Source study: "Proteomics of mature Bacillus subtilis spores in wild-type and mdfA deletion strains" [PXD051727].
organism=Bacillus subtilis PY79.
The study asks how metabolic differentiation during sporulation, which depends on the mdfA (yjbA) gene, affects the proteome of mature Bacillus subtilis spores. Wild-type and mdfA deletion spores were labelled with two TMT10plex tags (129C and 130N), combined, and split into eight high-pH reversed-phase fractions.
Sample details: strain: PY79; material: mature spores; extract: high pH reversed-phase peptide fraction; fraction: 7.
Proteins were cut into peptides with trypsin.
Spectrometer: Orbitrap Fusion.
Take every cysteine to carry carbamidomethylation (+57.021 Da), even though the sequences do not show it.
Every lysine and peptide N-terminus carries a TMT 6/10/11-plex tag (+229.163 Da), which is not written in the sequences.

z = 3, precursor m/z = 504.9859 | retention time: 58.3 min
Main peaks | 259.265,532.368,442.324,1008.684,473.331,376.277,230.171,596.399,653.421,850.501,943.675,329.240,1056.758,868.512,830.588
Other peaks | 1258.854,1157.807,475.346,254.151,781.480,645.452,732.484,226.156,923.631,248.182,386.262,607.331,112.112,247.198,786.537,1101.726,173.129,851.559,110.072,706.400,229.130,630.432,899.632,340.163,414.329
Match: VIPGGQSIGVK (90%)
Calculated mass: 1511.9441 Da
Explained intensity: 51%
Bonds covered: 9 of 10
Order not fixed by the main ion series: P3-G4
What each peak is:
y1	376.277
y2	475.346
y3	532.368
y4	645.452
y5	732.484
b1	329.240
b2	442.324
b4	596.399
b5	653.421
b6	781.480
b7	868.512
b7-H2O	850.501
a2	414.329
int(PGGQ)	340.163
cleaved tag	230.171